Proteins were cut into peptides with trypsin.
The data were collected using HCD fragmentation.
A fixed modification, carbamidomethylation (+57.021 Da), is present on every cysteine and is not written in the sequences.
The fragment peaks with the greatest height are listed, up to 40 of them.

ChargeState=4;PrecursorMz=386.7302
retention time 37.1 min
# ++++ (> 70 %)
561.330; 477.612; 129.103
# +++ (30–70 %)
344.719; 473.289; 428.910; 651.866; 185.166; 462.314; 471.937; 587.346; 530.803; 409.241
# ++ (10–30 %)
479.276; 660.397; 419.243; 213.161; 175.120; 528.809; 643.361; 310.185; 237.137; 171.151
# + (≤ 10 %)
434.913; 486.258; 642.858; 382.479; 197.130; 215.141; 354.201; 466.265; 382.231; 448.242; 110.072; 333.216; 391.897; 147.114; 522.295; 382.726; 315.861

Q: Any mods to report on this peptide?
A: No, none to report.

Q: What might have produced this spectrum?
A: LKELDKEIRPFR (firm, 99%)

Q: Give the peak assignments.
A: 175.120 is y1; 315.861 is y7(3+); 344.719 is y5(2+); 354.201 is y8(3+); 382.231 is parent-H2O(4+); 382.479 is parent-NH3(4+); 382.726 is parent-NH3(4+)+i; 391.897 is y9(3+); 409.241 is y6(2+); 419.243 is y3; 434.913 is y10(3+); 473.289 is y7(2+); 477.612 is y11(3+); 486.258 is KELD internal; 522.295 is y8-NH3(2+); 530.803 is y8(2+); 587.346 is y9(2+); 642.858 is y10-H2O(2+); 643.361 is y10-H2O(2+)+i; 651.866 is y10(2+)

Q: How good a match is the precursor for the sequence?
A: Using the theoretical m/z of 386.7293, one obtains an error of +2.3 ppm.

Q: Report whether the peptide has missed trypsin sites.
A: Total missed: 2 (after K2 and K6).